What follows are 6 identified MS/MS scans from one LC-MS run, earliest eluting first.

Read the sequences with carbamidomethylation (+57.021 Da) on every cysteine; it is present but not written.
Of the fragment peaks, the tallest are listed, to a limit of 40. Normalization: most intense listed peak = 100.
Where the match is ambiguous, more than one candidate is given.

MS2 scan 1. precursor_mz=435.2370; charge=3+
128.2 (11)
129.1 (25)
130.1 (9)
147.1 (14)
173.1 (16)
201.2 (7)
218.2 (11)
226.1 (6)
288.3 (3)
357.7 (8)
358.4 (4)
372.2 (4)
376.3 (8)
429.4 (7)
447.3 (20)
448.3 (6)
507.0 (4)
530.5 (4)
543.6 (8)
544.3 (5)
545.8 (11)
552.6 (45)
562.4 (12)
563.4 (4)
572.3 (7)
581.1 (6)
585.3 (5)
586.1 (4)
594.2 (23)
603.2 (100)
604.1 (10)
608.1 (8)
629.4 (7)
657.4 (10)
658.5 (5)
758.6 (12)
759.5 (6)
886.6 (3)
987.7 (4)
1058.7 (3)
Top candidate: VTNRTGLDAGTAK
Estimated confidence: 0.99
Matched peaks: 129.1 [y1-H2O] | 147.1 [y1] | 218.2 [y2] | 357.7 [y8-H2O^2+] | 376.3 [y4] | 447.3 [y5] | 448.3 [y5 M+1] | 552.6 [y11^2+] | 562.4 [y6] | 563.4 [y6 M+1] | 572.3 [b5] | 603.2 [y12^2+] | 629.4 [b6] | 657.4 [y7-H2O] | 658.5 [y7-H2O M+1]

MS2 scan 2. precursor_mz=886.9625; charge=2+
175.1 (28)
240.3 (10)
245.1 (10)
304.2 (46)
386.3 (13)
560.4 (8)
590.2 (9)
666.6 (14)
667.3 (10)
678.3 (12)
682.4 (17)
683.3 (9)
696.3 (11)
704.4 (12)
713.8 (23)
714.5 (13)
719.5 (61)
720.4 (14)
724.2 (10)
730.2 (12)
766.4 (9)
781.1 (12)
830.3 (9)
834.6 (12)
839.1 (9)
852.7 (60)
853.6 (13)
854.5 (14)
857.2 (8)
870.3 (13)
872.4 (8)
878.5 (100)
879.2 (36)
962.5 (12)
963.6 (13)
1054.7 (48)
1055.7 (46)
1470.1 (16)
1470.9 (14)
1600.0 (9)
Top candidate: VLAIREEKDASQEER
Estimated confidence: 0.99
Matched peaks: 175.1 [y1] | 304.2 [y2] | 682.4 [b6] | 683.3 [b6 M+1] | 719.5 [y6] | 720.4 [y6 M+1] | 781.1 [y13^2+] | 834.6 [y7] | 962.5 [y8] | 1054.7 [b9] | 1470.1 [b13] | 1470.9 [b13 M+1]

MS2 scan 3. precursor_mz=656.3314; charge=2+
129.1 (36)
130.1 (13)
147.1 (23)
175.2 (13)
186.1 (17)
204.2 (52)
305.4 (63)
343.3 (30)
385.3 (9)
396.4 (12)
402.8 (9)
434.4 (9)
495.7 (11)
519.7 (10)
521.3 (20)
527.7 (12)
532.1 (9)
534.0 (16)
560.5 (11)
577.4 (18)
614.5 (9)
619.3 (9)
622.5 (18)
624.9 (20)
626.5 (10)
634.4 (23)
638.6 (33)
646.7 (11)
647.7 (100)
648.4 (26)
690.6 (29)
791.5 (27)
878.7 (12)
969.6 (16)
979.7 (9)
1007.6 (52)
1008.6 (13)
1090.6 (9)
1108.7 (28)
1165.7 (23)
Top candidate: RADAYLTSETGK
Estimated confidence: 0.99
Matched peaks: 129.1 [a1 or y1-H2O] | 204.2 [y2] | 305.4 [y3] | 343.3 [b3] | 396.4 [b7^2+ or b4-H2O] | 434.4 [y4] | 521.3 [y5] | 534.0 [y10-H2O^2+] | 577.4 [b5] | 622.5 [y6] | 647.7 [parent-H2O^2+] | 690.6 [b6] | 791.5 [b7] | 878.7 [b8] | 969.6 [y9] | 1007.6 [b9] | 1008.6 [b9 M+1] | 1090.6 [b10-H2O] | 1108.7 [b10] | 1165.7 [b11]

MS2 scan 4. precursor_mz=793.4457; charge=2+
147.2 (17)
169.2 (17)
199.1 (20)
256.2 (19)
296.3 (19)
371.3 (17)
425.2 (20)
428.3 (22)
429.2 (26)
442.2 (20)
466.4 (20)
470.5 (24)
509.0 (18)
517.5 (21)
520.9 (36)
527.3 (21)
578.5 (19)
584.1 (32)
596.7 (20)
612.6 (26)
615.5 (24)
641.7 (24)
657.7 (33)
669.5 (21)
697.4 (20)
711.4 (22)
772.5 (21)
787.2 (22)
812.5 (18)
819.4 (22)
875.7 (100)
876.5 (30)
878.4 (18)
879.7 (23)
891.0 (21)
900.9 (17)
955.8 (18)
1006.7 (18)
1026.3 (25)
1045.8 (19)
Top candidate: VDAALAGLPAAVAPHGR
Estimated confidence: 0.90
Matched peaks: 466.4 [y4] | 470.5 [b5] | 615.5 [y13^2+] | 711.4 [b8] | 875.7 [y9] | 876.5 [y9 M+1] | 879.7 [b10] | 1045.8 [y11]

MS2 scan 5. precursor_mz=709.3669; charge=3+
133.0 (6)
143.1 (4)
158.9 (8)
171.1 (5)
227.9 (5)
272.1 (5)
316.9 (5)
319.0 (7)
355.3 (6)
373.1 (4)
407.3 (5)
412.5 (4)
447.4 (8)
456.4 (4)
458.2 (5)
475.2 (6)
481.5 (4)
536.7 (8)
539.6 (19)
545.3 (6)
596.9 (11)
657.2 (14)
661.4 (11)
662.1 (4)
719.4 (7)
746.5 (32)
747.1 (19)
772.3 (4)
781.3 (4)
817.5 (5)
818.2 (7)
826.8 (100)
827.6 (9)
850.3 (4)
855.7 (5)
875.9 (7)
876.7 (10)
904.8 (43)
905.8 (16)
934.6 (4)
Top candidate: TGCGVCGIEDLAALPIARPR
Estimated confidence: 0.99
Matched peaks: 158.9 [b2] | 272.1 [y2] | 319.0 [b3] | 355.3 [y6^2+] | 475.2 [b5] | 539.6 [y10^2+] | 596.9 [y11^2+] | 661.4 [y12^2+] | 746.5 [y14^2+] | 826.8 [y15^2+] | 875.9 [y16^2+] | 904.8 [y17^2+]

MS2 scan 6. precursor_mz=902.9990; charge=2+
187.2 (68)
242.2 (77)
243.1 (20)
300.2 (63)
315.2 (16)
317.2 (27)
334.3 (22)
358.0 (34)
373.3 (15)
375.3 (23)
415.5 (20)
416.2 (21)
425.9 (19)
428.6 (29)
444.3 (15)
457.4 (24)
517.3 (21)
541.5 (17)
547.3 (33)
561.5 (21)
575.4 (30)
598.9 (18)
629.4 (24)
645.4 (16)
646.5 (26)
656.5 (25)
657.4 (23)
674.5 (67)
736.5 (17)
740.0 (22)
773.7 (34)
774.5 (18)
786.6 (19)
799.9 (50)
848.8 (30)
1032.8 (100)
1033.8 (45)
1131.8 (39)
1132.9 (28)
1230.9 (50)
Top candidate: GELQFVVPSQVVVEFK
Estimated confidence: 0.90
Matched peaks: 187.2 [b2] | 300.2 [b3] | 575.4 [b5] | 646.5 [a6] | 656.5 [b6-H2O] | 674.5 [b6] | 773.7 [b7] | 774.5 [b7 M+1] | 848.8 [y7] | 1032.8 [y9] | 1033.8 [y9 M+1] | 1131.8 [y10] | 1132.9 [y10 M+1] | 1230.9 [y11]

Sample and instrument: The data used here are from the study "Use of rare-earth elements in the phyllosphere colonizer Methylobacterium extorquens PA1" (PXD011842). Sample origin: Methylorubrum extorquens PA1. Sample conditions: strain: PA1; material: bacterial cells. The proteins were cleaved with trypsin. The peptide ions were fragmented by HCD; the mass spectrometer was Orbitrap Fusion. Fragment m/z values are accurate only to about 0.5.